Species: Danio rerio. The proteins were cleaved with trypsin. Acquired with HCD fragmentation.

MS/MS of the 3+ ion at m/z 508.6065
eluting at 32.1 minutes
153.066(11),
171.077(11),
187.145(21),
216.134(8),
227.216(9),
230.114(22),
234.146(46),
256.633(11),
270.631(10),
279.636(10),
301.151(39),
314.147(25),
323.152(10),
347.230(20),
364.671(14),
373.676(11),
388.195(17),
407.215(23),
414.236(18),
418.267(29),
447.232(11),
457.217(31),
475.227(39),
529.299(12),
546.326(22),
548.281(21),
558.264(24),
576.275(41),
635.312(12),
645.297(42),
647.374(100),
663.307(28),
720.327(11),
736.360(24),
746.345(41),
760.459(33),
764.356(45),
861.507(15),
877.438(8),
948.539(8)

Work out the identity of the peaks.
m/z 234.146: y2 +SK
m/z 347.230: y3 +I
m/z 418.267: y4 +A
m/z 546.326: y5 +Q
m/z 647.374: y6 +T
m/z 760.459: y7 +L
m/z 861.507: y8 +T
m/z 948.539: y9 +S
m/z 388.195: b4
m/z 475.227: b5 +S
m/z 576.275: b6 +T
m/z 663.307: b7 +S
m/z 764.356: b8 +T
m/z 877.438: b9 +L
m/z 216.134: y2-H2O
m/z 529.299: y5-NH3
m/z 457.217: b5-H2O
m/z 558.264: b6-H2O
m/z 279.636: b6-H2O 2+
m/z 645.297: b7-H2O
m/z 323.152: b7-H2O 2+
m/z 746.345: b8-H2O
m/z 373.676: b8-H2O 2+
m/z 447.232: a5
m/z 548.281: a6
m/z 635.312: a7
m/z 736.360: a8
m/z 230.114: TQ internal
m/z 301.151: TQA internal
m/z 414.236: LTQA internal

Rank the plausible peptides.
RGSSSTSTLTQAISK (99%)

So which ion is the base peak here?
The annotation at m/z 647.374 is y6, which stands for the last 6 residues (TQAISK), charge 1+.